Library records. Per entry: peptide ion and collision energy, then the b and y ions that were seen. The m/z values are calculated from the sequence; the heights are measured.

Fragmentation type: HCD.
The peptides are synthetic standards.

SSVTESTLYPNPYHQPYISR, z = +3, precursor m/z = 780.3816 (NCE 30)
175.0713 <15> = b2
175.1190 <8> = y1
262.1510 <5> = y2
274.1397 <7> = b3
375.1874 <14> = b4
375.2350 <2> = y3
450.7379 <7> = y7++
504.2300 <4> = b5
532.2696 <5> = y8++
538.2984 <2> = y4
580.7960 <36> = y9++
591.2620 <2> = b6
635.3511 <32> = y5
637.8174 <12> = y10++
686.3439 <100> = y11++
692.3098 <2> = b7
763.4097 <16> = y6
767.8755 <62> = y12++
824.4175 <14> = y13++
874.9414 <15> = y14++
900.4686 <21> = y7
918.4574 <39> = y15++
982.9787 <18> = y16++
1033.5026 <21> = y17++
1063.5320 <6> = y8
1083.0129 <2> = b19++
1083.0367 <2> = y18++
1160.5847 <23> = y9
1274.6277 <7> = y10
1276.6056 <2> = b12
1371.6804 <39> = y11
1534.7438 <5> = y12

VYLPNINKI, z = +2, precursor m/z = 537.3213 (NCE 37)
132.1019 <19> = y1
260.1969 <14> = y2
263.1390 <100> = b2
349.7134 <13> = y6++
374.2398 <23> = y3
487.3239 <14> = y4
601.3668 <13> = y5
698.4196 <63> = y6
811.5036 <16> = y7
974.5670 <3> = y8

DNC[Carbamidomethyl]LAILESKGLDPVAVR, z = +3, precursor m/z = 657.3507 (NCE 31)
175.1190 <18> = y1
230.0771 <22> = b2
271.1765 <8> = y5++
345.2245 <8> = y3
390.1078 <38> = b3
444.2929 <2> = y4
477.7902 <9> = y9++
503.1919 <3> = b4
521.3062 <25> = y10++
541.3456 <100> = y5
574.2290 <7> = b5
585.8275 <14> = y11++
642.3695 <51> = y12++
656.3726 <19> = y6
698.9116 <40> = y13++
734.4301 <82> = y14++
769.4567 <9> = y7
790.9722 <25> = y15++
826.4781 <51> = y8
870.9875 <24> = y16++
954.5731 <11> = y9
1041.6051 <16> = y10
1170.6477 <12> = y11
1283.7318 <4> = y12

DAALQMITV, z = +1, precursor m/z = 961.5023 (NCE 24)
187.0713 <1> = b2
219.1339 <2> = y2
258.1085 <11> = b3
371.1925 <17> = b4
463.2585 <3> = y4
499.2511 <25> = b5
591.3171 <11> = y5
630.2916 <100> = b6
704.4011 <4> = y6
743.3756 <91> = b7
775.4382 <1> = y7
844.4233 <33> = b8

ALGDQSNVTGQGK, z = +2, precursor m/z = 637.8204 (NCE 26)
147.1128 <4> = y1
185.1284 <41> = b2
204.1343 <25> = y2
242.1499 <11> = b3
332.1928 <6> = y3
357.1768 <15> = b4
389.2143 <33> = y4
459.7356 <7> = y9++
485.2354 <8> = b5
490.2620 <59> = y5
517.2491 <3> = y10++
545.7598 <17> = y11++
572.2675 <4> = b6
589.3304 <18> = y6
602.3018 <24> = y12++
686.3104 <4> = b7
703.3734 <25> = y7
785.3788 <10> = b8
790.4053 <58> = y8
886.4265 <5> = b9
918.4639 <26> = y9
943.4479 <2> = b10
1033.4908 <15> = y10
1071.5065 <5> = b11
1090.5123 <100> = y11
1128.5280 <2> = b12
1203.5964 <1> = y12

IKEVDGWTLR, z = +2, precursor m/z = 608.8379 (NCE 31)
175.1190 <5> = y1
242.1863 <21> = b2
288.2030 <2> = y2
371.2289 <16> = b3
389.2507 <5> = y3
470.2973 <3> = b4
552.2958 <60> = y9++
575.3300 <3> = y4
585.3243 <4> = b5
632.3515 <35> = y5
642.3457 <1> = b6
747.3784 <29> = y6
828.4250 <1> = b7
846.4468 <35> = y7
929.4727 <1> = b8
975.4894 <100> = y8
1042.5568 <1> = b9
1103.5844 <4> = y9

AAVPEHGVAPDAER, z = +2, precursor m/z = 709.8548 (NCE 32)
143.0815 <7> = b2
175.1190 <8> = y1
242.1499 <6> = b3
304.1616 <1> = y2
339.2027 <1> = b4
375.1987 <18> = y3
468.2453 <1> = b5
476.2358 <63> = y9++
490.2256 <1> = y4
522.7591 <1> = b11++
540.7571 <5> = y10++
587.2784 <15> = y5
589.2834 <100> = y11++
605.3042 <3> = b6
638.8177 <13> = y12++
658.3155 <23> = y6
662.3256 <3> = b7
674.3362 <1> = y13++
757.3839 <10> = y7
761.3940 <3> = b8
814.4053 <46> = y8
832.4312 <3> = b9
951.4643 <16> = y9
1044.5109 <2> = b11
1080.5068 <7> = y10
1115.5480 <1> = b12
1177.5596 <34> = y11
1244.5906 <1> = b13
1276.6281 <1> = y12

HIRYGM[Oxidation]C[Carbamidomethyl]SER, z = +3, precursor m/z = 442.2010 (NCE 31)
175.1190 <53> = y1
204.1293 <16> = b3++
251.1503 <20> = b2
304.1616 <6> = y2
314.1717 <14> = b5++
391.1936 <33> = y3
511.2208 <5> = b8++
537.7264 <35> = y8++
551.2242 <42> = y4
575.7421 <4> = b9++
594.2684 <100> = y9++
627.3362 <5> = b5
918.3444 <4> = y7

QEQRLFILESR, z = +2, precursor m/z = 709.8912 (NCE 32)
175.1190 <43> = y1
258.1085 <7> = b2
262.1510 <100> = y2
386.1670 <3> = b3
391.1936 <6> = y3
401.7140 <3> = b6++
504.2776 <9> = y4
542.2681 <4> = b4
581.3406 <16> = y9++
617.3617 <8> = y5
622.8353 <2> = b10++
764.4301 <14> = y6
802.4206 <14> = b6
915.5047 <5> = b7
1028.5887 <3> = b8
1157.6313 <10> = b9

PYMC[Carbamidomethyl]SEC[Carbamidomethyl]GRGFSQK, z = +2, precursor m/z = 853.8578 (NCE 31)
147.1128 <11> = y1
261.1234 <100> = b2
275.1714 <7> = y2
362.2034 <17> = y3
392.1638 <25> = b3
509.2718 <3> = y4
552.1945 <9> = b4
566.2933 <10> = y5
578.2642 <2> = y10++
599.7255 <2> = b10++
639.2265 <4> = b5
658.2795 <13> = y11++
673.2598 <3> = b11++
716.7758 <5> = b12++
722.3944 <3> = y6
723.7997 <56> = y12++
768.2691 <3> = b6
779.4158 <14> = y7
780.8051 <13> = b13++
805.3314 <35> = y13++
928.2997 <2> = b7
939.4465 <26> = y8
1068.4891 <18> = y9
1141.4224 <8> = b9
1155.5211 <35> = y10
1315.5518 <49> = y11
1345.5122 <9> = b11
1432.5443 <6> = b12
1446.5923 <38> = y12
1560.6028 <2> = b13
1609.6556 <9> = y13

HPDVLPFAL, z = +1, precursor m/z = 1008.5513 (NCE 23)
235.1190 <11> = b2
350.1459 <4> = b3
447.2602 <40> = y4
449.2143 <14> = b4
560.3442 <8> = y5
562.2984 <100> = b5
659.3511 <3> = b6
774.4396 <12> = y7
806.4196 <10> = b7
871.4924 <35> = y8
877.4567 <29> = b8